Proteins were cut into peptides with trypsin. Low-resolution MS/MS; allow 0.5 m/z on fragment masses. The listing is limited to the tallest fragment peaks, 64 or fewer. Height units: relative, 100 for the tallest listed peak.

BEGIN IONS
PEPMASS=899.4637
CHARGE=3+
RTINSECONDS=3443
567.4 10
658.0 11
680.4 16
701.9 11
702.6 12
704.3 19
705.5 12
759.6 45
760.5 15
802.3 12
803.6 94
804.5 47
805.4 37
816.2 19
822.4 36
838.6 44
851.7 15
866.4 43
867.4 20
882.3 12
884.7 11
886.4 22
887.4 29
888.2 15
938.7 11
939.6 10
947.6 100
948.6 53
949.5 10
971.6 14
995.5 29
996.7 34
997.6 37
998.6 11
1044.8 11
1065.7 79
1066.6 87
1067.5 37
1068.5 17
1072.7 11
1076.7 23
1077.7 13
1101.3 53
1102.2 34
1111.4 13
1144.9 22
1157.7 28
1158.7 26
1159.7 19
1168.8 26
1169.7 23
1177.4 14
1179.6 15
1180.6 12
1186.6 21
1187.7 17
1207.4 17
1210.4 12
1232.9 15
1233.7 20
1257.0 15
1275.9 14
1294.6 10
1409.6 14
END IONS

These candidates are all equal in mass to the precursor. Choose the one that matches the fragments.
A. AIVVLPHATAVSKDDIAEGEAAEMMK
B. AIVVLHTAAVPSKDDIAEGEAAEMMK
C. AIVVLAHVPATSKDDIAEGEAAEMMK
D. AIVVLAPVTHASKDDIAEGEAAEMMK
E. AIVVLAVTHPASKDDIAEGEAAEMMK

AIVVLAHVPATSKDDIAEGEAAEMMK, candidate C. How many b and y ions match? 23 for A, 23 for B, 29 for C, 24 for D and 24 for E.

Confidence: 99%
Fragment annotation:
* 567.4 = b6
* 680.4 = y6
* 701.9 = b14++
* 704.3 = b7
* 759.6 = b15++
* 803.6 = b8
* 804.5 = b8 isotope
* 816.2 = b16++
* 838.6 = y24+++
* 851.7 = b17++
* 866.4 = y8
* 867.4 = y8 isotope
* 947.6 = y18++
* 971.6 = b10
* 995.5 = y9
* 1044.8 = b21++ or a11
* 1065.7 = y20++
* 1066.6 = y10
* 1067.5 = y10 isotope
* 1072.7 = b11
* 1101.3 = y21++
* 1144.9 = b23++
* 1157.7 = y22++
* 1179.6 = y11
* 1180.6 = y11 isotope
* 1207.4 = y23++
* 1210.4 = b24++
* 1257.0 = y24++
* 1275.9 = b25++
* 1294.6 = y12
* 1409.6 = y13